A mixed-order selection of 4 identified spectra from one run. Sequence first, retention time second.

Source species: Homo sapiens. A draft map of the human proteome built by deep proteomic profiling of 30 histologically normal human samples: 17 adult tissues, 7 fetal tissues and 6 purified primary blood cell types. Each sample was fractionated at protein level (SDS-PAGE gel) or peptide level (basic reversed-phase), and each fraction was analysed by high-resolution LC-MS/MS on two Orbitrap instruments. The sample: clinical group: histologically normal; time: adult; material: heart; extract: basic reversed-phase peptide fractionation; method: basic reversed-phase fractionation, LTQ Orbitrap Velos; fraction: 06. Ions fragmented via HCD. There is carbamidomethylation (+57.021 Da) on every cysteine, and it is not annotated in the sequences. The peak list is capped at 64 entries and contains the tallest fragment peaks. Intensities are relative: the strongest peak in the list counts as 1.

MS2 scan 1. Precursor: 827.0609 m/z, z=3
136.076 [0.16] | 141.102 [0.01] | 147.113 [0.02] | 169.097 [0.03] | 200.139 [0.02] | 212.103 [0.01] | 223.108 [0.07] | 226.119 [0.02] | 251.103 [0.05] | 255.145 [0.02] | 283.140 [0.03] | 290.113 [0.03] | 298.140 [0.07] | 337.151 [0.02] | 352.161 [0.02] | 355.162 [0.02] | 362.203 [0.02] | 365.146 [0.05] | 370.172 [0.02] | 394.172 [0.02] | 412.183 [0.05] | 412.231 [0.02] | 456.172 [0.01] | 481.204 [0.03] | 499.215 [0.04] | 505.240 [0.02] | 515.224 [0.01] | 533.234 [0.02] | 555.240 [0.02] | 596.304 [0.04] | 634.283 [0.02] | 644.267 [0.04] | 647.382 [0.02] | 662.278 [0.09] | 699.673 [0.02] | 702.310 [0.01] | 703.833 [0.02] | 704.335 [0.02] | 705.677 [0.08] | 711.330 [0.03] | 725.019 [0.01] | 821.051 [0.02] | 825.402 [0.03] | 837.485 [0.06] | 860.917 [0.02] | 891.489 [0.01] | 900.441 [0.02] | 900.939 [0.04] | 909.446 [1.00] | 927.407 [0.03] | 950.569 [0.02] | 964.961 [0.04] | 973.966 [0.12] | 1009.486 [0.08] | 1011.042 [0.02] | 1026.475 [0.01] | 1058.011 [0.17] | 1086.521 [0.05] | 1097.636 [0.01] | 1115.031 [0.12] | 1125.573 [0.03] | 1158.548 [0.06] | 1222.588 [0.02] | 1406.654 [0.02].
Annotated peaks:
y1	147.113
y3	362.203
y5	596.304
y6	711.330
y8	927.407
y9	1026.475
y12	1406.654
y12++	703.833
y14++	825.402
y15++	860.917
y16++	909.446
y17++	973.966
y18++	1009.486
y19++	1058.011
y20++	1086.521
y21++	1115.031
y22++	1158.548
b2	251.103
b4	365.146
b6	533.234
b7	662.278
y16-H2O++	900.441
y16-NH3++	900.939
y17-H2O++	964.961
b3-H2O	290.113
b6-H2O	515.224
b7-H2O	644.267
a2	223.108
a4	337.151
a6	505.240
a7	634.283
precursor-H2O+++	821.051
internal PA-CO	141.102
internal PA	169.097
internal GGP	212.103
internal GPA	226.119
internal GGPA	283.140
internal PAE	298.140
internal GPAE	355.162
internal PASR	412.231
imm Y	136.076
y12++ iso1	704.335
Ranked matches: {"YSGGPAEPASRPPWVTDDSFSQK": 0.99}
tR = 41.3 min

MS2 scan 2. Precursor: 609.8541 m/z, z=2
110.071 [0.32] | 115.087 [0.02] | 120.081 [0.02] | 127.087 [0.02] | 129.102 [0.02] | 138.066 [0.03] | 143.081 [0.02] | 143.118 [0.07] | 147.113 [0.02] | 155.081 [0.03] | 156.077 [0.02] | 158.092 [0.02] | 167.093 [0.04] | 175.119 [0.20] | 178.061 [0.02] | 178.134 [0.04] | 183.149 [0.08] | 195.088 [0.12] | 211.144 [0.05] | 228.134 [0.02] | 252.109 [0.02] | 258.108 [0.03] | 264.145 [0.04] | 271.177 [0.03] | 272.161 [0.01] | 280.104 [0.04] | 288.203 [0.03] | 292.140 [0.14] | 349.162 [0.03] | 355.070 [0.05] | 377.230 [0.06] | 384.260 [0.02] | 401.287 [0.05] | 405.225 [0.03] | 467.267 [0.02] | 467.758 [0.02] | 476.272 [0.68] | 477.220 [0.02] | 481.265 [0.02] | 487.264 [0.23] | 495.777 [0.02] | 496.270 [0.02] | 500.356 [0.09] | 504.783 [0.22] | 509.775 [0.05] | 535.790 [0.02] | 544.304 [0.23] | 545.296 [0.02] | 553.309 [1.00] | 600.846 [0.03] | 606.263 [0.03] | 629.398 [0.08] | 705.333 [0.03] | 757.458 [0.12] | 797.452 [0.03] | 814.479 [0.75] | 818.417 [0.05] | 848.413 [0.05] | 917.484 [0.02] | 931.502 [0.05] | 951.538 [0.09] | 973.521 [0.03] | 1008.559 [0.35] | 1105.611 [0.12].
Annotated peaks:
y1	175.119
y2	288.203
y3	401.287
y4	500.356
y5	629.398
y6	757.458
y7	814.479
y8	951.538
y8++	476.272
y9	1008.559
y9++	504.783
y10	1105.611
y10++	553.309
b2	211.144
b4	405.225
b8	818.417
b9	931.502
y1-NH3	158.092
y2-NH3	271.177
y3-NH3	384.260
y7-NH3	797.452
y8-H2O++	467.267
y8-NH3++	467.758
y9-H2O++	495.777
y9-NH3++	496.270
y10-H2O++	544.304
a2	183.149
a4	377.230
precursor-H2O++	600.846
internal PG-CO	127.087
internal PG	155.081
internal GH-CO	167.093
internal GH	195.088
internal GHG	252.109
internal QE	258.108
internal PGH	292.140
internal PGHG	349.162
internal PGHGQ	477.220
internal PGHGQE	606.263
imm H	110.071
Ranked matches: {"IPGHGQEVLIR": 0.99}
tR = 23.3 min

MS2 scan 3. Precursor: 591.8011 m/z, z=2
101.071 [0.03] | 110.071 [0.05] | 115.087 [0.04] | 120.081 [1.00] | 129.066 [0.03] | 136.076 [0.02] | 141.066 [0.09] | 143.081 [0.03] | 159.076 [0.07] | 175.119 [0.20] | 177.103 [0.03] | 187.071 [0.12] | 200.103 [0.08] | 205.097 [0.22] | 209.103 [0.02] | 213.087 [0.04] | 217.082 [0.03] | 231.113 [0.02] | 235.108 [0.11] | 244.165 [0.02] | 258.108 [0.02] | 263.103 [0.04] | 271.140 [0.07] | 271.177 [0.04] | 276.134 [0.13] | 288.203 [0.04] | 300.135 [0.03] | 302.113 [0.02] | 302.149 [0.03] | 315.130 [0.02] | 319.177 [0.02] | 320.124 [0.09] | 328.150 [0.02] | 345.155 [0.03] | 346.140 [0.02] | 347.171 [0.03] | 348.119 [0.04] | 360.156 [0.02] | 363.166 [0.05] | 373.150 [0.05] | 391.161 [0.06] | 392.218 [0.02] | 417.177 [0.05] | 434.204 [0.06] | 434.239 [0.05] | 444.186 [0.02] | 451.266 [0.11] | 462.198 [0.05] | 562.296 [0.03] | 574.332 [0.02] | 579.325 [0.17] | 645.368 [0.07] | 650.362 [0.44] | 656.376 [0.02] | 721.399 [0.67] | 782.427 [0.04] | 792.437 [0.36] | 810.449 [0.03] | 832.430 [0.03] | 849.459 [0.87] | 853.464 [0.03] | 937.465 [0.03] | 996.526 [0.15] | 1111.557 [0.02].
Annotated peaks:
y1	175.119
y2	288.203
y3	451.266
y4	579.325
y5	650.362
y6	721.399
y7	792.437
y8	849.459
y9	996.526
y10	1111.557
b2	187.071
b4	391.161
b5	462.198
y2-NH3	271.177
y3-NH3	434.239
y4-NH3	562.296
y8-NH3	832.430
b4-H2O	373.150
b5-H2O	444.186
a2	159.076
a4	363.166
a5	434.204
internal AA-CO	115.087
internal GA	129.066
internal AA	143.081
internal FG-CO	177.103
internal AQ	200.103
internal FG	205.097
internal DF-CO	235.108
internal DF	263.103
internal AAQ	271.140
internal FGA	276.134
internal DFG	320.124
internal FGAA	347.171
imm Q	101.071
imm F	120.081
imm Y	136.076
Ranked matches: {"ADFGAAAQYLR": 0.99}
tR = 42.1 min

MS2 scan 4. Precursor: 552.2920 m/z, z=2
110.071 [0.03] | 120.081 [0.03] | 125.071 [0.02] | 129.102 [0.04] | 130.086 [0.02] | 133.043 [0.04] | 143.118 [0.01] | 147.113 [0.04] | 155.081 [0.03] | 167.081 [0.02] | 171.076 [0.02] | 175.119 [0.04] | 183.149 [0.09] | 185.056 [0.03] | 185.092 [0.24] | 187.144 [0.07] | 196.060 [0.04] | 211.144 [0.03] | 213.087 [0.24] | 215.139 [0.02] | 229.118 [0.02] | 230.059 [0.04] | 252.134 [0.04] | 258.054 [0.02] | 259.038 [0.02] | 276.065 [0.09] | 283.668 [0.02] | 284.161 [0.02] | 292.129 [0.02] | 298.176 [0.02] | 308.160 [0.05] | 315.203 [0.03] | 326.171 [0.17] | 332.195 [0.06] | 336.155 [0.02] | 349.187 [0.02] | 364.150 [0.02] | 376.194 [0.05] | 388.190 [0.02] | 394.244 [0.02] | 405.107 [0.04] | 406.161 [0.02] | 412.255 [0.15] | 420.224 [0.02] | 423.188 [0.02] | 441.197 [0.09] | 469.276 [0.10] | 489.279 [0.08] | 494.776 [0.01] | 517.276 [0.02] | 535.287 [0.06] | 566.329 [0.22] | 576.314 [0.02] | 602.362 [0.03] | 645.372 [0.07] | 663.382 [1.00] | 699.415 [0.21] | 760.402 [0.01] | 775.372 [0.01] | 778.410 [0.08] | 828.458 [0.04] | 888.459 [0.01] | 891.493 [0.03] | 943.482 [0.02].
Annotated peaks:
y1	147.113
y3	315.203
y4	412.255
y5	469.276
y6	566.329
y6++	283.668
y7	663.382
y7++	332.195
y8	778.410
y9	891.493
y10++	494.776
b2	213.087
b3	326.171
b4	441.197
y1-H2O	129.102
y1-NH3	130.086
y4-H2O	394.244
y8-H2O	760.402
b3-H2O	308.160
b4-H2O	423.188
a2	185.092
a3	298.176
internal PG	155.081
internal PI-CO	183.149
internal PI	211.144
internal ID	229.118
internal PPG	252.134
internal PPGP	349.187
internal PGPPA	420.224
internal PPGPPA	517.276
Ranked matches: {"DPIDPPGPPAK": 0.99}
tR = 21.1 min